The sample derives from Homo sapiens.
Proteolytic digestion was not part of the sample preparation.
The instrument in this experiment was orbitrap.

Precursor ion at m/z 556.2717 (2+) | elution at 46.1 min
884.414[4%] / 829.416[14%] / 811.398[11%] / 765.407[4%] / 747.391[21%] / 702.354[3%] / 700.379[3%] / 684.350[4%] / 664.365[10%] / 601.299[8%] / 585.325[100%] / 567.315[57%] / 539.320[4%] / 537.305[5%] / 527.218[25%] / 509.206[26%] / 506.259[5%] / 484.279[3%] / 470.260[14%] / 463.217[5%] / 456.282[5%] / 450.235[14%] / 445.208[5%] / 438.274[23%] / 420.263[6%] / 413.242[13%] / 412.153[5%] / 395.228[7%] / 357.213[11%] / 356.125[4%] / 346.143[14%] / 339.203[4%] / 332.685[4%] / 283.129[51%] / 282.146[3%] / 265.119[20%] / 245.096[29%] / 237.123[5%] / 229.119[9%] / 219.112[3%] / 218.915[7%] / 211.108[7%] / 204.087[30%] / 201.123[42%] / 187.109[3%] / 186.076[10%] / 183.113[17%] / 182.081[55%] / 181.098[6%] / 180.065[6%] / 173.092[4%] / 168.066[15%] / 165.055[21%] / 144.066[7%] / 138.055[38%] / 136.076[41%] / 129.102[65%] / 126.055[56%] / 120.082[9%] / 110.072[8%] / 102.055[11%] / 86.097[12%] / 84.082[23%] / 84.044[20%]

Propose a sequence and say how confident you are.
1. EVKVEPM(+15.99)TY - secure, 99%

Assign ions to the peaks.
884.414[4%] [?] / 829.416[14%] [b7] / 811.398[11%] [b7-H2O] / 765.407[4%] [?] / 747.391[21%] [?] / 702.354[3%] [?] / 700.379[3%] [?] / 684.350[4%] [?] / 664.365[10%] [b6-H2O] / 601.299[8%] [?] / 585.325[100%] [b5] / 567.315[57%] [b5-H2O] / 539.320[4%] [?] / 537.305[5%] [?] / 527.218[25%] [y4] / 509.206[26%] [y4-H2O] / 506.259[5%] [?] / 484.279[3%] [?] / 470.260[14%] [?] / 463.217[5%] [y4-CH4SO] / 456.282[5%] [b4] / 450.235[14%] [?] / 445.208[5%] [?] / 438.274[23%] [b4-H2O] / 420.263[6%] [?] / 413.242[13%] [?] / 412.153[5%] [y3-H2O] / 395.228[7%] [?] / 357.213[11%] [b3] / 356.125[4%] [?] / 346.143[14%] [internal PM(+15.99)T] / 339.203[4%] [b3-H2O] / 332.685[4%] [b6-H2O^2] / 283.129[51%] [y2] / 282.146[3%] [?] / 265.119[20%] [y2-H2O] / 245.096[29%] [internal PM(+15.99)] / 237.123[5%] [?] / 229.119[9%] [b2] / 219.112[3%] [?] / 218.915[7%] [?] / 211.108[7%] [b2-H2O] / 204.087[30%] [?] / 201.123[42%] [a2] / 187.109[3%] [?] / 186.076[10%] [?] / 183.113[17%] [?] / 182.081[55%] [y1] / 181.098[6%] [?] / 180.065[6%] [?] / 173.092[4%] [?] / 168.066[15%] [?] / 165.055[21%] [?] / 144.066[7%] [?] / 138.055[38%] [?] / 136.076[41%] [imm(Y)] / 129.102[65%] [?] / 126.055[56%] [?] / 120.082[9%] [?] / 110.072[8%] [?] / 102.055[11%] [a1] / 86.097[12%] [?] / 84.082[23%] [imm(K-NH3)] / 84.044[20%] [imm(E-H2O)]

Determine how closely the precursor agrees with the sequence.
The m/z calculates to 556.2706, so the error is +1.9 ppm.

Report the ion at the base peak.
mz=585.325; ion=b5; description=the first 5 residues (EVKVE), charge 1+

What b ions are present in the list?
b2, b3, b4, b5 and b7.